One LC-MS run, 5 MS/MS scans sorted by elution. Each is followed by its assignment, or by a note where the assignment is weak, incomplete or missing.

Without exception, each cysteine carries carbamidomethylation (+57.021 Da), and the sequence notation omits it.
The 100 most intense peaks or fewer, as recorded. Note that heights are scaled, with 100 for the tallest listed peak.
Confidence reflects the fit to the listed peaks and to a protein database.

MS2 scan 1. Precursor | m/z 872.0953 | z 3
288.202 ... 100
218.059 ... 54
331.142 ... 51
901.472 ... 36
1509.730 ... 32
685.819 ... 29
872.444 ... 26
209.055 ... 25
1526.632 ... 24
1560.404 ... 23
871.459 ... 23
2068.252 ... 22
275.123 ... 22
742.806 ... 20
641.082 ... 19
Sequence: CGIEIEKHHHEVATAGQAEIDIR via the M+1 peak (0.60)
Explained peaks: b2+ at 218.059; int HH at 275.123; y2+ at 288.202; b3+ at 331.142; b11++ at 685.819; y8+ at 901.472

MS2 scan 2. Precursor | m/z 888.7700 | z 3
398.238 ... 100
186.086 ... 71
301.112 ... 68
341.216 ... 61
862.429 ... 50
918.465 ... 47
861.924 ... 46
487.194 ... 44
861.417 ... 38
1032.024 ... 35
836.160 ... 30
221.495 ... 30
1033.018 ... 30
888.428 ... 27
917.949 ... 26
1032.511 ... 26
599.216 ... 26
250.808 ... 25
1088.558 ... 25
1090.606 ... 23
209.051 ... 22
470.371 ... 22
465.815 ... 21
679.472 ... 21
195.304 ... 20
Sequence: NADWIIDLGPEGGDRGGEIVAEGPPK via the M+2 peak (0.90)
Calculated monoisotopic mass: 2661.3035 Da
Matched intensity: 58%
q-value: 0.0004
Taxon: Nitrospira moscoviensis
Order not fixed by the main ion series: N1-A2, I6-L8, G9-E22, P24-K26
Explained peaks: b2+ at 186.086; b3+ at 301.112; y3+ at 341.216; y4+ at 398.238; b4+ at 487.194; y18++ at 861.417; y18++ iso1 at 861.924; y18++ iso2 at 862.429; y21++ at 1032.024; y22++ at 1088.558

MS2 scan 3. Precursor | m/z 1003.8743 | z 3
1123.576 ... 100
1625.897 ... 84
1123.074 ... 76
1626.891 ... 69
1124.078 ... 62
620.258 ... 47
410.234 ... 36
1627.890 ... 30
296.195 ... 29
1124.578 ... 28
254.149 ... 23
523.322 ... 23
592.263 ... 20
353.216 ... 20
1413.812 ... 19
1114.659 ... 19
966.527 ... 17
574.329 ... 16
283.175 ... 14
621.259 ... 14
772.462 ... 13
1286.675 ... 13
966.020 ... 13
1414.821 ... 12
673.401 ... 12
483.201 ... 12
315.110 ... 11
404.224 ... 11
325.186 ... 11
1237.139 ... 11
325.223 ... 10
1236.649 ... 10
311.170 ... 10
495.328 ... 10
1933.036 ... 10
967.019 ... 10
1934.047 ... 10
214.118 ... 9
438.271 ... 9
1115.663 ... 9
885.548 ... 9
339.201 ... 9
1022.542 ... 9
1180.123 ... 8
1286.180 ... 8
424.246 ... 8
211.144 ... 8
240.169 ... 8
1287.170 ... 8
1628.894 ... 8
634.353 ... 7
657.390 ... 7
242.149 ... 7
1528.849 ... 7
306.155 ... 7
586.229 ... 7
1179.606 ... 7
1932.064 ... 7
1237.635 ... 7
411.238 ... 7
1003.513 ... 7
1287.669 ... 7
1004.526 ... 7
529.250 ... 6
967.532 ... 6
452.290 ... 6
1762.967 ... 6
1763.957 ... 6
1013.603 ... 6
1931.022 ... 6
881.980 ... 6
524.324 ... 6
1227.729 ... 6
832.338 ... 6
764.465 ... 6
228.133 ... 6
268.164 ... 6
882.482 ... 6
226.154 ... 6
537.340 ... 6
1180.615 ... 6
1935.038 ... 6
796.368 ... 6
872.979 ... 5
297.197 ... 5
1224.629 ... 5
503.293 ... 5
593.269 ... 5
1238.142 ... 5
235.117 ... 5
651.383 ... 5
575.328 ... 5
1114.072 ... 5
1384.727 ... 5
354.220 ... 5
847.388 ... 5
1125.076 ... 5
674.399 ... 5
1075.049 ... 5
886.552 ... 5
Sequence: AGLPVVNIPGCPAHPDWITQIVVAVATGR via the M+1 peak (0.99)
Calculated monoisotopic mass: 3007.6066 Da
Matched intensity: 74%
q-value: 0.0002
Taxon: Nitrospira moscoviensis
Order not fixed by the main ion series: A1-L3, P9-C11, P12-A13, A26-R29
Explained peaks: int LP at 211.144; int VN at 214.118; int NI at 228.133; int HP at 235.117; b3+ at 242.149; int GLP at 268.164; int PVV at 296.195; int PVV iso1 at 297.197; int PAH at 306.155; int PGC at 315.110; int NIP at 325.186; b4+ at 339.201; y4+ at 404.224; b5+ at 438.271; int PGCPA at 483.201; y5+ at 503.293; int PVVNI at 523.322; int PVVNI iso1 at 524.324; b6+ at 537.340; y6+ at 574.329; y6+ iso1 at 575.328; int PGCPAH at 620.258; int PGCPAH iso1 at 621.259; b7-NH3+ at 634.353; b7+ at 651.383; y7+ at 673.401; y7+ iso1 at 674.399; b8+ at 764.465; y8+ at 772.462; y16-H2O++ at 872.979; y16++ at 881.980; y16++ iso1 at 882.482; y9+ at 885.548; y9+ iso1 at 886.552; y18++ at 966.020; y18++ iso1 at 966.527; y10+ at 1013.603; y21-H2O++ at 1114.072; y11+ at 1114.659; y11+ iso1 at 1115.663; y21++ at 1123.074; y21++ iso1 at 1123.576; y21++ iso2 at 1124.078; y21++ iso3 at 1124.578; y22++ at 1179.606; y12+ at 1227.729; y23++ at 1236.649; y24++ at 1286.180; y24++ iso1 at 1286.675; y24++ iso2 at 1287.170; y24++ iso3 at 1287.669; y13+ at 1413.812; y13+ iso1 at 1414.821; y14+ at 1528.849; y15+ at 1625.897; y15+ iso1 at 1626.891; y15+ iso2 at 1627.890; y15+ iso3 at 1628.894; y16+ at 1762.967; y16+ iso1 at 1763.957; y18+ at 1931.022

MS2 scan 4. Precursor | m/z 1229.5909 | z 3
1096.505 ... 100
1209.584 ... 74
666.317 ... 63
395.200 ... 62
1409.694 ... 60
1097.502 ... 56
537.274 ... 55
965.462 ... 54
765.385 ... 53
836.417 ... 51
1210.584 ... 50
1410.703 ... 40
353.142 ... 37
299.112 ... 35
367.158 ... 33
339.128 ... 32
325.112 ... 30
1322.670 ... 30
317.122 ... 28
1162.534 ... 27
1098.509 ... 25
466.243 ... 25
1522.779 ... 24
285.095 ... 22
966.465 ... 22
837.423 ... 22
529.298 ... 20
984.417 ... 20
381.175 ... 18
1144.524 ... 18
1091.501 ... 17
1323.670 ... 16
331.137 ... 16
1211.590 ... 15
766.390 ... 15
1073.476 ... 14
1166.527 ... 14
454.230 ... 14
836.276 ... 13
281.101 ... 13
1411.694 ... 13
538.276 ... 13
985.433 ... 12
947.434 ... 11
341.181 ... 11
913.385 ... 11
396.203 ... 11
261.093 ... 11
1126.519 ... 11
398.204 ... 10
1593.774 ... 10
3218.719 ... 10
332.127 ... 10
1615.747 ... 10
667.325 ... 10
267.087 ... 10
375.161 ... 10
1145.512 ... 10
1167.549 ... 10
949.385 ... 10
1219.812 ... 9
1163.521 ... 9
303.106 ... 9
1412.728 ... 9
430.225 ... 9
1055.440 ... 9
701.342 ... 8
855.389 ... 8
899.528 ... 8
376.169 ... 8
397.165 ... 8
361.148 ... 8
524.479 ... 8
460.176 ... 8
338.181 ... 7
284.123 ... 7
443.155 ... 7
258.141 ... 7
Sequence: GLSTAVGDEGGFAP[+15.9949]DLQSNEEALSLIMEAVEAAGYR via the M+3 peak (0.90)
Calculated monoisotopic mass: 3682.7309 Da
Matched intensity: 65%
Taxon: Nitrospira moscoviensis
Order not fixed by the main ion series: G1-S3, T4-A5, G7-D8, E9-F12, P14-A22, Y35-R36
Explained peaks: b3+ at 258.141; int MEA at 332.127; y2+ at 338.181; b4-H2O+ at 341.181; y3+ at 395.200; y3+ iso1 at 396.203; b5+ at 430.225; y4+ at 466.243; b6+ at 529.298; y5+ at 537.274; y5+ iso1 at 538.276; y6+ at 666.317; y6+ iso1 at 667.325; b8+ at 701.342; y7+ at 765.385; y7+ iso1 at 766.390; y8+ at 836.417; y8+ iso1 at 837.423; y9+ at 965.462; y9+ iso1 at 966.465; b12-H2O+ at 1073.476; b12+ at 1091.501; y10+ at 1096.505; y10+ iso1 at 1097.502; y10+ iso2 at 1098.509; b13-H2O+ at 1144.524; b13+ at 1162.534; y11+ at 1209.584; y11+ iso1 at 1210.584; y11+ iso2 at 1211.590; y12+ at 1322.670; y12+ iso1 at 1323.670; y13+ at 1409.694; y13+ iso1 at 1410.703; y13+ iso2 at 1411.694; y14+ at 1522.779

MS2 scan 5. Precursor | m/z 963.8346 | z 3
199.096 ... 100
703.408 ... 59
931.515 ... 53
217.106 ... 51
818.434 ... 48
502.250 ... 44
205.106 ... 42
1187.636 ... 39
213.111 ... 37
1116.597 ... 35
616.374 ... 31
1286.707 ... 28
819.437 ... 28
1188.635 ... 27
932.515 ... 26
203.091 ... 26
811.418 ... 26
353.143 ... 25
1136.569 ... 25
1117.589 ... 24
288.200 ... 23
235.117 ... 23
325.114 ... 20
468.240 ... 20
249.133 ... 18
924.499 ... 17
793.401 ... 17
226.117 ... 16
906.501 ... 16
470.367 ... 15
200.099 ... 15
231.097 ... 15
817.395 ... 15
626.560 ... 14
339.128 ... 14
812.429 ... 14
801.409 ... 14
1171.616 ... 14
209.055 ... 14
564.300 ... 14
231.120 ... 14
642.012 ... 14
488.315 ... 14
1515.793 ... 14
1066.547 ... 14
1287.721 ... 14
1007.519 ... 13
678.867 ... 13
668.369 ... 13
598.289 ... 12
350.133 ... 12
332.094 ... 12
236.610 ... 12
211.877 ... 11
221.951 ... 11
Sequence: DAYPGALEETILTEVVANALDSGATVLR via the M+1 peak (0.90)
Calculated monoisotopic mass: 2887.4815 Da
Matched intensity: 38%
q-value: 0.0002
Taxon: Nitrospira moscoviensis
Order not fixed by the main ion series: D1-Y3, P4-V15, N18-A19, G23-A24, T25-V26, L27-R28
Explained peaks: int PGA at 226.117; y2+ at 288.200; b3+ at 350.133; int PGALE at 468.240; y4+ at 488.315; y6+ at 616.374; y7+ at 703.408; y8-NH3+ at 801.409; y8+ at 818.434; y8+ iso1 at 819.437; y9+ at 931.515; y9+ iso1 at 932.515; y11+ at 1116.597; y12+ at 1187.636; y12+ iso1 at 1188.635; y13+ at 1286.707; y13+ iso1 at 1287.721

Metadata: Derived from Nitrospira moscoviensis. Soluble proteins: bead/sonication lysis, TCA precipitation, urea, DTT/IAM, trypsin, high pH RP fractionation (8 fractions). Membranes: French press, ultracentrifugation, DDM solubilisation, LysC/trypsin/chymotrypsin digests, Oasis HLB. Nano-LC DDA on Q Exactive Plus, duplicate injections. Sample conditions: run type: fraction series; strain: M-1; genome: NZ_CP011801.1; material: cells; medium: NOB mineral salts medium with nitrite; setting: membrane bioreactor, steady state; extract: soluble protein fraction, high pH reversed-phase fractionated; fraction: high pH fraction 8. Protease: trypsin.